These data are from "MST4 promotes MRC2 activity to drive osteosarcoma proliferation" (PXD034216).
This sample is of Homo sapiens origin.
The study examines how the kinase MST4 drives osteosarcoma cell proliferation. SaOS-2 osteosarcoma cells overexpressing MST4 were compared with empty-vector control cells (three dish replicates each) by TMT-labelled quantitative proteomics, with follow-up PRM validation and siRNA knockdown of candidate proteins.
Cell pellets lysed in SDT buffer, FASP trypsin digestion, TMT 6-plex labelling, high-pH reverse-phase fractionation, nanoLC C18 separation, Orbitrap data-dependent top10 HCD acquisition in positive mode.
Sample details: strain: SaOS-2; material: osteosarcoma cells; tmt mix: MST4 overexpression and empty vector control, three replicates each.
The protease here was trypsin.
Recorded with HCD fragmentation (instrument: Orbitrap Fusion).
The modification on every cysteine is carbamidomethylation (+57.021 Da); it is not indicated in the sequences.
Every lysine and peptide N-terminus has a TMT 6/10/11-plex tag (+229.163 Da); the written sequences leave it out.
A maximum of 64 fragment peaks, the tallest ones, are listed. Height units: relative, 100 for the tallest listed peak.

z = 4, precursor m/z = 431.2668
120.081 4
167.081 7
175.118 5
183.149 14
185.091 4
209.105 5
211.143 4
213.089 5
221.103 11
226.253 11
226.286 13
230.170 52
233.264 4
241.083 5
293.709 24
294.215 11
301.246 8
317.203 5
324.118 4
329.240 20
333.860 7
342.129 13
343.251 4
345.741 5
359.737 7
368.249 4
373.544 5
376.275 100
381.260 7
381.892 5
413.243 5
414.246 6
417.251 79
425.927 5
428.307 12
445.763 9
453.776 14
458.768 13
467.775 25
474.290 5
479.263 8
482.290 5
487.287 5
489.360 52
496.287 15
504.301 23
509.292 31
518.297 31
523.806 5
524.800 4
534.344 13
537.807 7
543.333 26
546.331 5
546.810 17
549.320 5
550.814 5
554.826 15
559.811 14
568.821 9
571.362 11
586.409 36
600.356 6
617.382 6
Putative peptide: KMDTTTPLK
Confidence: secure, 99%
Modified residues: only the fixed ones
Error: +0.9 ppm
Bond coverage: 8 of 8
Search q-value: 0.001
Protein match: Negative elongation factor A (NELFA, Q9H3P2)
Location: 207-215
Organism: Homo sapiens
Neutral mass: 1721.038 Da
Assignments: 183.149 [internal-PL-CO]; 211.143 [internal-PL]; 230.170 [cleaved tag]; 293.709 [y3++]; 294.215 [b1++]; 359.737 [b2++]; 376.275 [y1+]; 417.251 [b3++]; 458.768 [b4-H2O++]; 467.775 [b4++]; 489.360 [y2+]; 509.292 [b5-H2O++]; 518.297 [b5++]; 559.811 [b6-H2O++]; 568.821 [b6++]; 586.409 [y3+]